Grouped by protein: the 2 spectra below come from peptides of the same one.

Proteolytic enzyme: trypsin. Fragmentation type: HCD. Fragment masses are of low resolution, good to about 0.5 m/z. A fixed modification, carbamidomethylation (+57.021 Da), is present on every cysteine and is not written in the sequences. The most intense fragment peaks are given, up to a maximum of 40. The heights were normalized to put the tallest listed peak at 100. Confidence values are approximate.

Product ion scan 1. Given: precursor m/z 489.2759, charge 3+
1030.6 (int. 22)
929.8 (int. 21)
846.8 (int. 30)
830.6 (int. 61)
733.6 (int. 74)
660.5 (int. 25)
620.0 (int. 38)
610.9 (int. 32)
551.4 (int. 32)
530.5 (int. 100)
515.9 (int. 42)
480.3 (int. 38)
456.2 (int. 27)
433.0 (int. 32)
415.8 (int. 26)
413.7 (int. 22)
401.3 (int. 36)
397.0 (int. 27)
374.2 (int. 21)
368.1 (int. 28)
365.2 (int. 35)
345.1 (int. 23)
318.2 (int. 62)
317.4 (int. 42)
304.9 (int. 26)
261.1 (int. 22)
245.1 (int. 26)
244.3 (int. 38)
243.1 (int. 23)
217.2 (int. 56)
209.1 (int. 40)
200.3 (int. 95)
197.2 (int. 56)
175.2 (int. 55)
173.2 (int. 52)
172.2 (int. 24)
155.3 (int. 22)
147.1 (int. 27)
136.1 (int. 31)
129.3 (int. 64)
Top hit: NLHATVGDKEILR
Confidence in the match: 99%
Ion assignments: 175.2 -> y_1+, 401.3 -> y_3+, 530.5 -> y_4+, 830.6 -> y_7+, 415.8 -> y_7++, 1030.6 -> y_9+, 515.9 -> y_9++, 551.4 -> y_10++, 368.1 -> y_10+++, 620.0 -> y_11++, 413.7 -> y_11+++, 365.2 -> b_3+, 456.2 -> y_8-H2O++, 200.3 -> a_2+, 304.9 -> y_8-H2O+++ or y_8-NH3+++

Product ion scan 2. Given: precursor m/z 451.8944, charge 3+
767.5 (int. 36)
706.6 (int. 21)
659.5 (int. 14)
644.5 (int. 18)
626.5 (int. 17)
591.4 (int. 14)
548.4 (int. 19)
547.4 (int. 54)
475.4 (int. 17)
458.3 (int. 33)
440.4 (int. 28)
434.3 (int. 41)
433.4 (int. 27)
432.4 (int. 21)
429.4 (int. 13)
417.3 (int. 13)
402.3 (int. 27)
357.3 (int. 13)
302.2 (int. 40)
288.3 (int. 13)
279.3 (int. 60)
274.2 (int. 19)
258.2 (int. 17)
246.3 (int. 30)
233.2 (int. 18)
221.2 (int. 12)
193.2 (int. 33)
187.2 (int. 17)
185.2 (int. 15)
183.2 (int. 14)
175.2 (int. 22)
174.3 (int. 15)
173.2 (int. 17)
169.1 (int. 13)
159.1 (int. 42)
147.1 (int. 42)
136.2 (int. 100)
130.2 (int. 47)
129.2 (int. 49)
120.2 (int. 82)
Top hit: KLDTEGYDWVK
Confidence in the match: 99%
Ion assignments: 147.1 -> y_1+, 246.3 -> y_2+, 432.4 -> y_3+, 547.4 -> y_4+, 767.5 -> y_6+, 357.3 -> b_3+, 458.3 -> b_4+, 644.5 -> b_6+, 129.2 -> y_1-H2O+, 440.4 -> b_4-H2O+, 136.2 -> imm(Y), 159.1 -> imm(W), 548.4 -> y_4+ iso1

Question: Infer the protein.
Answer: ABC transporter, ATP-binding protein, Ycf16 family (DR_2107, Q9RSL7).

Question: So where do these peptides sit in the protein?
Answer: NLHATVGDKEILR (10-22), KLDTEGYDWVK (237-247).

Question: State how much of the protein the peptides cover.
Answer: In residues: 24 of 252, or 10%.